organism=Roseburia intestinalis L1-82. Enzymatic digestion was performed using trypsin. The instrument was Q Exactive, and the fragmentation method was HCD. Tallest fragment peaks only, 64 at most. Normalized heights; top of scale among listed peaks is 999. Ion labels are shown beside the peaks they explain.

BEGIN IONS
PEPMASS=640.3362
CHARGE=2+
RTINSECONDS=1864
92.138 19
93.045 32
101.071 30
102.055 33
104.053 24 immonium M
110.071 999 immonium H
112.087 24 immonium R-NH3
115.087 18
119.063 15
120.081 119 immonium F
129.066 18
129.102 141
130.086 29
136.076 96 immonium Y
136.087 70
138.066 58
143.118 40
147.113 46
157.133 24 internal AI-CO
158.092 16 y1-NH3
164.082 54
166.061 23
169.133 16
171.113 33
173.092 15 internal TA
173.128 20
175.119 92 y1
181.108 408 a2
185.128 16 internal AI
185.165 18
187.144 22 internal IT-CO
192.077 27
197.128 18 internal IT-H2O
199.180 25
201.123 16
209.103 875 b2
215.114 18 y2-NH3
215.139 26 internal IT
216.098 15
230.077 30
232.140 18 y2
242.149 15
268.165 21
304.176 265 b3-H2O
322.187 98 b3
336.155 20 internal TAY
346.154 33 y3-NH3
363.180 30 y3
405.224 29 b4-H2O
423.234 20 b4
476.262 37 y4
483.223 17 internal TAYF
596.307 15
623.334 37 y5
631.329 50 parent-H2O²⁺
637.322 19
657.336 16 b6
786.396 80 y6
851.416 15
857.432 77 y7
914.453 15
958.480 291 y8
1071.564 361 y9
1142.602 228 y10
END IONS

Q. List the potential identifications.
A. HAITAYFIMGR [99%]

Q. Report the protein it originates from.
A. Inosine monophosphate cyclohydrolase-like domain-containing protein (RIL182_03083, A0AAQ2Z8L9), residues 30 to 40; number of other genes with the same peptide: 1.

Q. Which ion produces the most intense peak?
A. The ion immonium H gives the peak at m/z 110.071; it corresponds to the immonium ion of histidine.